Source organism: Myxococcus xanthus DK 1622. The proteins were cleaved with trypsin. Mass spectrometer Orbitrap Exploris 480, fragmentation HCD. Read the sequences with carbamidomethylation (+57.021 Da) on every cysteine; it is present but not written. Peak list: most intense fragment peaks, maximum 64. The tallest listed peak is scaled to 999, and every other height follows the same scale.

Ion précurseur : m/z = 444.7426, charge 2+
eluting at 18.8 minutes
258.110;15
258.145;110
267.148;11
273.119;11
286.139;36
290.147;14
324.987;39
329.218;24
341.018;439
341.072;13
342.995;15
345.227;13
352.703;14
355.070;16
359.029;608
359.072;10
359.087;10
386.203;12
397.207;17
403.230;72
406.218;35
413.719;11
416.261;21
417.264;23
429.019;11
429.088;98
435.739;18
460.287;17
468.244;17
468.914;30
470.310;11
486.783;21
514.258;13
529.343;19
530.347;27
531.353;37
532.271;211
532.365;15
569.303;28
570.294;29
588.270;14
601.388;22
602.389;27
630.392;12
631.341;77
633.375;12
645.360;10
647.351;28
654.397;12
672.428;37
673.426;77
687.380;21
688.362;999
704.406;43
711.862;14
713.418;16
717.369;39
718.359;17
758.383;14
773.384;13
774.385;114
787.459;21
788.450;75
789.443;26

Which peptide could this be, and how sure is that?
SLGVELDR, probability 0.99

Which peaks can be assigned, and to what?
290.15 y2; 403.23 y3; 532.27 y4; 631.34 y5; 688.36 y6; 258.15 b3; 273.12 y2-NH3; 386.20 y3-NH3; 514.26 y4-H2O; 468.24 b5-H2O; 435.74 parent-H2O++
Likely co-fragmented peptide: VDAALAGIR (2+), giving 286.14 b3; 345.23 y3; 416.26 y4; 529.34 y5